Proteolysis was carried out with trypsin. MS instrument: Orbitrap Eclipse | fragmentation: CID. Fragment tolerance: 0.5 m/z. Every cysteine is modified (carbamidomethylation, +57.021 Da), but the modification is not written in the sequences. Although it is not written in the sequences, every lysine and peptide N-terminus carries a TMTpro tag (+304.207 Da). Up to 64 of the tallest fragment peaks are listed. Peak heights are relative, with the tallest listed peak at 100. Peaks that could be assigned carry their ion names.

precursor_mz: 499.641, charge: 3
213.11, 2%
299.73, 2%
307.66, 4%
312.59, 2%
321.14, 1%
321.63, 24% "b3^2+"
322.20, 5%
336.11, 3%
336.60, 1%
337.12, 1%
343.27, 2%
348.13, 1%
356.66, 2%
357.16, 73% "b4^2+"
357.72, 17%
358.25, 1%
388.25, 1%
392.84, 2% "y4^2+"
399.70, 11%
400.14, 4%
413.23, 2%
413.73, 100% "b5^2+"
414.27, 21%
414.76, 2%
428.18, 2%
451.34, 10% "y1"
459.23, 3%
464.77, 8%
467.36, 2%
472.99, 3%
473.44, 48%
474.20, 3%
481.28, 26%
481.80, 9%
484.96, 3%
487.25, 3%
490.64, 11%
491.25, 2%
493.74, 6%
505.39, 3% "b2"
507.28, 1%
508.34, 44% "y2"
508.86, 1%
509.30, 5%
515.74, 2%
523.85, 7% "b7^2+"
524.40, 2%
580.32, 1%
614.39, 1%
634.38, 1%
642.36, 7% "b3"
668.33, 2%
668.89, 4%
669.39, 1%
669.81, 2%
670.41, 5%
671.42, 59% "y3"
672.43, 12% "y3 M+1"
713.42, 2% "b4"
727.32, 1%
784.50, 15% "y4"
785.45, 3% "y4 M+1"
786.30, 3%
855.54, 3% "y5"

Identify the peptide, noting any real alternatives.
VTHALYGK
How sure: confident, 99%
Alternative assignments: none

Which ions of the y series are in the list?
y1, y2, y3, y4 and y5.

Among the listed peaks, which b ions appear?
b2, b3, b4, b5 and b7.

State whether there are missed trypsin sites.
No.